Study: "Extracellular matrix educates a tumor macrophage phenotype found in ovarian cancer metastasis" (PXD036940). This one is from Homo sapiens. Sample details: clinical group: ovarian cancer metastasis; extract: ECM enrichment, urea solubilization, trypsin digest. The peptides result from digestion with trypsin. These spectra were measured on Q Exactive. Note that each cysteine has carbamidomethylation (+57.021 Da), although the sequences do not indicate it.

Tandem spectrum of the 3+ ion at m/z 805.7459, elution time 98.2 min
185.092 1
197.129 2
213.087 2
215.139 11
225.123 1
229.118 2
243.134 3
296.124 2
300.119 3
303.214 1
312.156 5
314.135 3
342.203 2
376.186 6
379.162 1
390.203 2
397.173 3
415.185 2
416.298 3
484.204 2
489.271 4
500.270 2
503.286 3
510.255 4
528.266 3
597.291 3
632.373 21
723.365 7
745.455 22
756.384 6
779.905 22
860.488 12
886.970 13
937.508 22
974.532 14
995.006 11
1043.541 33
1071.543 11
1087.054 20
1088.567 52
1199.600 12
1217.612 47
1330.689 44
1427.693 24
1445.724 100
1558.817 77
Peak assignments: y2+ +RK at 303.214; y3+ +L at 416.298; y5+ +SE at 632.373; y6+ +I at 745.455; y7+ +D at 860.488; y8+ +N at 974.532; y9+ +N at 1088.567; y10+ +Q(+0.98) at 1217.612; y11+ +L at 1330.689; y12+ +D at 1445.724; y12++ at 723.365; y13+ +L at 1558.817; y13++ at 779.905; y15++ +TL at 886.970; y16++ +T at 937.508; y17++ +D at 995.006; y18++ +P at 1043.541; y19++ +S at 1087.054; b2+ +EI at 243.134; y9-NH3+ at 1071.543; y10-H2O+ at 1199.600; y12-H2O+ at 1427.693; b2-H2O+ at 225.123; b3-H2O+ at 312.156; a2+ at 215.139; internal-SP at 185.092; internal-PD at 213.087; internal-LD at 229.118; internal-PDT-H2O at 296.124; internal-SPD at 300.119; internal-PDT at 314.135; internal-LLD at 342.203; internal-PDTT at 415.185; internal-PDTTL at 528.266
Call: EISPDTTLLDLQ(+0.98)NNDISELRK [strong]
Mods: deamidation on Q12
Precursor mass error: -0.7 ppm
Bond coverage: 16 of 20
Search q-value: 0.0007
From protein: Biglycan (BGN, P21810)
Precursor neutral mass: 2414.216 Da